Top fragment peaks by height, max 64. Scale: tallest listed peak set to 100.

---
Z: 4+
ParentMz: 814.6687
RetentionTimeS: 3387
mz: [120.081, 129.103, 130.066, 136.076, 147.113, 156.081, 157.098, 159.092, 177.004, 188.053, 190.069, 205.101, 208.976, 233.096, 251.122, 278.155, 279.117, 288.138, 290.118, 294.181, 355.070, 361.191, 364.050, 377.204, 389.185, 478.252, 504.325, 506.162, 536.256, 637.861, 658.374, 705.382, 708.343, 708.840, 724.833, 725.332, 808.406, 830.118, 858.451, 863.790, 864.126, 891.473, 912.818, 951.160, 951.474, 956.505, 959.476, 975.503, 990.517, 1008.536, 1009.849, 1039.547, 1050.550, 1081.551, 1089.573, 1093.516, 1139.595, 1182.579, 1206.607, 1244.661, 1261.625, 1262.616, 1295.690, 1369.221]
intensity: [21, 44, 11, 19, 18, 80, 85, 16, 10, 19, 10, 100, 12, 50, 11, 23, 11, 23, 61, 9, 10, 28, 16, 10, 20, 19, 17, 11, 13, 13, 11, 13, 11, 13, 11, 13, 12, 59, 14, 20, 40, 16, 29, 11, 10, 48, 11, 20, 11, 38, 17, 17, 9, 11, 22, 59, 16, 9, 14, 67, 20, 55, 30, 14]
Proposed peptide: TMGVMFTPLTVKYAYYDTERIGVDLIMK
Conf.: 0.99
Modifications: none
Formula: C149H235N33O42S3
Mass error: +0.8 ppm
Matched intensity: 58%
Bond coverage: 14 of 27
From protein: Eukaryotic translation initiation factor 3 subunit F (EIF3F, O00303)
Residues: 227-254
Organism: Homo sapiens
Labelled peaks:
a2 205.101
int GV 157.098
y21++ 1244.661
b3 290.118
y21+++ 830.118
b2 233.096
y24+++ 956.505
y1-H2O 129.103
y22+++ isotope 864.126
y26+++ 1008.536
y23+++ 912.818
a4 361.191
int MGV 288.138
y2 278.155
Imm-F 120.081
y22+++ 863.790
b4 389.185
y16++ 975.503
Imm-Y 136.076
y1 147.113
y17++ 1039.547
y4 504.325
y19++ 1139.595
y14++ 858.451
y11++ 637.861
int MF 279.117
int MF-CO 251.122

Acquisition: Origin (species): Homo sapiens. Cleavage enzyme: trypsin. Fragmented by HCD.